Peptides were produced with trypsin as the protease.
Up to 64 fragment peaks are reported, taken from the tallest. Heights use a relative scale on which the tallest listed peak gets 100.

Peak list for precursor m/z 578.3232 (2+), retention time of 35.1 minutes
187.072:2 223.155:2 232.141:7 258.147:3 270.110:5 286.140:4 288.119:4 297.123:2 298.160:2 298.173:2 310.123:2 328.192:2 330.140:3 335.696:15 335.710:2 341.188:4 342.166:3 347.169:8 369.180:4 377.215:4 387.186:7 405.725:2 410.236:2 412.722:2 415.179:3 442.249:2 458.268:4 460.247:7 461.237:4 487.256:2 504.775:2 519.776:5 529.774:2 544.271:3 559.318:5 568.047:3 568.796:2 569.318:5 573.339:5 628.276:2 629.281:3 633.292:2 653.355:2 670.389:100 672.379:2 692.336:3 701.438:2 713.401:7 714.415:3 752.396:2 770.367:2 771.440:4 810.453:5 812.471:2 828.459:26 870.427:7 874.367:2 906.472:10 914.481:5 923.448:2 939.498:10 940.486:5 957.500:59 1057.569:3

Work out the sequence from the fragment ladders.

The neutral mass of the precursor (m/z 578.3232, 2+) is 1154.632 Da.

Reading the y ions from the C-terminus, with water plus a proton (19.018) as the start:
y2 232.141: +213.123 = a gap consistent with G + R, or N + V
y3 347.169: +115.028 = D
y4 460.247: +113.078 = L/I
y5 573.339: +113.092 = L/I
y6 670.389: +97.050 = P
y7 771.440: +101.051 = T
y8 828.459: +57.019 = G
y9 957.500: +129.041 = E
Difference between MH+ and the last y ion: 198.14 = possibly V + V

These singly charged ions give only part of the sequence: {198.14}EGTPLLD{213.123}. Read L as L or I.

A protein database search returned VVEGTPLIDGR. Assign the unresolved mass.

198.14 = VV (calculated 198.137)
213.123 = GR (calculated 213.123)
The peptide's calculated mass is 1154.630 Da.

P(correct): 99%
Matched peaks: 232.141 y2, 347.169 y3, 460.247 y4, 573.339 y5, 670.389 y6, 335.696 y6++, 771.440 y7, 828.459 y8, 957.500 y9, 328.192 b3, 330.140 y3-NH3, 442.249 y4-H2O, 653.355 y6-NH3, 377.215 y7-H2O++, 810.453 y8-H2O, 405.725 y8-H2O++, 939.498 y9-H2O, 940.486 y9-NH3, 519.776 y10-H2O++, 569.318 p-H2O++, 187.072 int. EG, 270.110 int. EGT-H2O, 286.140 int. VEG, 288.119 int. EGT, 387.186 int. VEGT